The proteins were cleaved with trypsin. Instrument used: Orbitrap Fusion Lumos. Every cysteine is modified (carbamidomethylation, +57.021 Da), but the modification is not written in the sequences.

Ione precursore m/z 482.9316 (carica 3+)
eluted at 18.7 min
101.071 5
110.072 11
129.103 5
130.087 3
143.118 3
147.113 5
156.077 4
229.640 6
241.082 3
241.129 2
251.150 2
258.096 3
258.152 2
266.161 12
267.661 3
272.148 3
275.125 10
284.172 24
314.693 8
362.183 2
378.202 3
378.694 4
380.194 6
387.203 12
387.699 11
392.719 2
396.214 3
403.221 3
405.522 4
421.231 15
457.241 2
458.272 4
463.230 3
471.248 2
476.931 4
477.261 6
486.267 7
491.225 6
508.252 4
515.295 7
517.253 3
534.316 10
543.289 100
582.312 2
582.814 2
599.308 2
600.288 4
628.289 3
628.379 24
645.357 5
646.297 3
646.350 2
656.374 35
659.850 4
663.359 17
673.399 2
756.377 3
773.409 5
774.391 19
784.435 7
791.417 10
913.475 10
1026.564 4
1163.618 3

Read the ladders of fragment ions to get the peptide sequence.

The precursor ion at m/z 482.9316 carries charge 3+, so its neutral mass is 1445.773 Da.

Take water plus a proton (19.018) as the start and read the y series from the C-terminus:
y1 147.113: +128.095 = K
y2 284.172: +137.059 = H
y3 421.231: +137.059 = H
y4 534.316: +113.085 = L/I
y5 663.359: +129.043 = E
y6 791.417: +128.058 = Q
Between the last y ion and the whole peptide (MH+): 655.36 = a stretch that the mass alone does not identify

b ladder (N-terminus first), start = proton (1.007):
b(n) 387.203: +386.196 = a stretch that the mass alone does not identify
b(n) 486.267: +99.064 = V
b(n) 543.289: +57.022 = G
b(n) 656.374: +113.085 = L/I
b(n) 784.435: +128.061 = Q
b(n) 913.475: +129.040 = E
b(n) 1026.564: +113.089 = L/I
b(n) 1163.618: +137.054 = H
From: last b ion; to: whole peptide (MH+ - H2O); difference: 265.15 = tentatively H + K, order unknown

Result: (386.196 Da)VGLQELHHK, incomplete where a mass is shown. L is written for L/I.

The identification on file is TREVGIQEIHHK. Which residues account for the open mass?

TRE accounts for the 386.196 gap (calc. 386.191).
Total: 1445.774 Da calculated, 1445.773 Da from the precursor.

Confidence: 99%
Assignments:
* 101.071 = Q immonium
* 110.072 = H immonium
* 129.103 = y1-H2O
* 130.087 = y1-NH3
* 147.113 = y1
* 241.129 = b2-NH3
* 251.150 = int(IH)
* 266.161 = y2-H2O
* 267.661 = y4^2
* 272.148 = b5^2
* 275.125 = int(HH)
* 284.172 = y2
* 362.183 = int(EIH-H2O)
* 380.194 = int(EIH)
* 387.203 = b3
* 387.699 = y6-NH3^2
* 392.719 = b7^2
* 396.214 = y6^2
* 403.221 = y3-H2O
* 421.231 = y3
* 457.241 = b8^2
* 458.272 = a4
* 476.931 = p-H2O^3
* 477.261 = p-NH3^3
* 486.267 = b4
* 508.252 = int(QEIH)
* 515.295 = a5
* 517.253 = int(EIHH)
* 534.316 = y4
* 543.289 = b5
* 582.312 = b10^2
* 582.814 = b10^2 isotope
* 628.379 = a6
* 656.374 = b6
* 663.359 = y5
* 773.409 = y6-H2O
* 774.391 = y6-NH3
* 784.435 = b7
* 791.417 = y6
* 913.475 = b8
* 1026.564 = b9
* 1163.618 = b10